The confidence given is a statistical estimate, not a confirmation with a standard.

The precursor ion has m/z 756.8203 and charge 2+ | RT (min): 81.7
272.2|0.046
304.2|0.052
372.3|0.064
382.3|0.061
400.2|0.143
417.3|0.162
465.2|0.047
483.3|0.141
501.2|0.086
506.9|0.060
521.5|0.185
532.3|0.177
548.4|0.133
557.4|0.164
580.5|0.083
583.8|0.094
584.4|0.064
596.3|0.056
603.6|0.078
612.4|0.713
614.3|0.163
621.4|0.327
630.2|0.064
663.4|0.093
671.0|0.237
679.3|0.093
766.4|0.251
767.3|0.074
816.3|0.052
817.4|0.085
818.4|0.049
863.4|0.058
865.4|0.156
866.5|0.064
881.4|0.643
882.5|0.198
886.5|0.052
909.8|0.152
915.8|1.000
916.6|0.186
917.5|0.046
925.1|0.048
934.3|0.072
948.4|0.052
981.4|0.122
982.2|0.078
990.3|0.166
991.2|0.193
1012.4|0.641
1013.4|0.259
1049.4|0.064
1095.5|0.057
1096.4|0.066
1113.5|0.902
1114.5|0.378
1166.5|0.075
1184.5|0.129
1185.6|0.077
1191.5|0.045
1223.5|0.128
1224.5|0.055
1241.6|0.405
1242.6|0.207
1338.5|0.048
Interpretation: DGVGATMDSM(+15.99)DLER
Confidence: confident, 99%
Molecular formula: C58H97N17O26S2
Precursor error: +1.9 ppm
Protein: Elongation factor G 2 (fusA2, Q6MP77)
Residues: 47-60
Protein's organism: Bdellovibrio bacteriovorus
Matched peaks:
y9 1113.5
y11-18^2 612.4
y7 881.4
y8 1012.4
y11 1241.6
y9 M+1 1114.5
y11^2 621.4
y8 M+1 1013.4
y6 766.4
y12^2 671.0
y11 M+1 1242.6
y7 M+1 882.5
y4 532.3
y9^2 557.4
b7-18 614.3
y3 417.3
b5 400.2
b6-18 483.3
y9-18^2 548.4
y10 1184.5
y11-18 1223.5
b10 981.4
y10-18^2 583.8
y5 679.3
b6 501.2
b10 M+1 982.2
y10 M+1 1185.6
y10-18 1166.5
y6 M+1 767.3
b11 1096.4
a5 372.3
b5-18 382.3
y8^2 506.9
y7-18 863.4
y9-18 1095.5
y2 304.2
b9-18 816.3
b13 1338.5
b3 272.2
b12-18 1191.5

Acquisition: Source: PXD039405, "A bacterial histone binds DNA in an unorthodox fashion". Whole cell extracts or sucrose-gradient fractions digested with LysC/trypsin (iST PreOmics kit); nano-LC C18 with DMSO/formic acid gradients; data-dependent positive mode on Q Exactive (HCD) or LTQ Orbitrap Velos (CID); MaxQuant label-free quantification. Recorded for this sample: organism: Bdellovibrio bacteriovorus; material: cells; extract: sucrose gradient top fraction (soluble cytosolic proteins); method: LTQ Orbitrap Velos, CID, 120 min stepped gradient. The proteins were cleaved with trypsin. Frag. method: CID. Low-resolution MS/MS; allow 0.5 m/z on fragment masses.